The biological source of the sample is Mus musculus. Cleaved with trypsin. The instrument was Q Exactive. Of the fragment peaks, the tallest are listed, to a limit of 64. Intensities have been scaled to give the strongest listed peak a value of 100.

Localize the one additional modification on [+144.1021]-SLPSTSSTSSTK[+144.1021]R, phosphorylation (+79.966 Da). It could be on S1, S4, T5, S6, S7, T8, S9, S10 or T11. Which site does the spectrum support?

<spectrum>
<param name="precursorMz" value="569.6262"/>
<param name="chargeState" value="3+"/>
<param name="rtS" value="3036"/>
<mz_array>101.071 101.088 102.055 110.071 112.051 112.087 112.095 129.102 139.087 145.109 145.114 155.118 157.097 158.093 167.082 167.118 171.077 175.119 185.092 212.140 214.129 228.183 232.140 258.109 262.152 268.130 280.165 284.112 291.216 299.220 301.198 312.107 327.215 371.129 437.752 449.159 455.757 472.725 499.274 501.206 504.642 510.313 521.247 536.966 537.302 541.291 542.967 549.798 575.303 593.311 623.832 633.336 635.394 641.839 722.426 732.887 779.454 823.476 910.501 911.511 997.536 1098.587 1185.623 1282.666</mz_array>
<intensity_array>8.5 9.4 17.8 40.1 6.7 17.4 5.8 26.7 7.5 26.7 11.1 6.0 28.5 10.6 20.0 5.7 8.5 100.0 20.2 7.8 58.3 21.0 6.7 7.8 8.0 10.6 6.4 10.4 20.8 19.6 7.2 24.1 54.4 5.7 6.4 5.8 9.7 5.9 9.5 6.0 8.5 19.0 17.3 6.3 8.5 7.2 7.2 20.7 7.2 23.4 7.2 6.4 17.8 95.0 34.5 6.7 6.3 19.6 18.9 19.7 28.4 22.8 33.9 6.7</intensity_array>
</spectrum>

S1, not S4, is consistent with b1 at 312.107, y11^2 at 641.839 and y10 at 1185.623. Supporting ion data: b1 at 312.107, y11^2 at 641.839 and y10 at 1185.623. Fit: S1, not T5. S1, not S6, is consistent with y11^2 at 641.839, y8 at 997.536 and y10 at 1185.623. The site turns out to be S1: [+144.1021]-S[+79.9663]LPSTSSTSSTK[+144.1021]R.

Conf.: 99%
Peak labels:
175.119,y1
635.394,y4
722.426,y5
823.476,y6
910.501,y7
455.757,y7^2
997.536,y8
499.274,y8^2
1098.587,y9
549.798,y9^2
1185.623,y10
593.311,y10^2
1282.666,y11
641.839,y11^2
312.107,b1
158.093,y1-17
541.291,y9-17^2
327.215,b2-98
284.112,a1
536.966,precursor-98^3
157.097,int. PS-28
167.082,int. PS-18
185.092,int. PS
112.087,imm R-17
145.109,intact tag
537.302,precursor-98^3 isotope
911.511,y7 isotope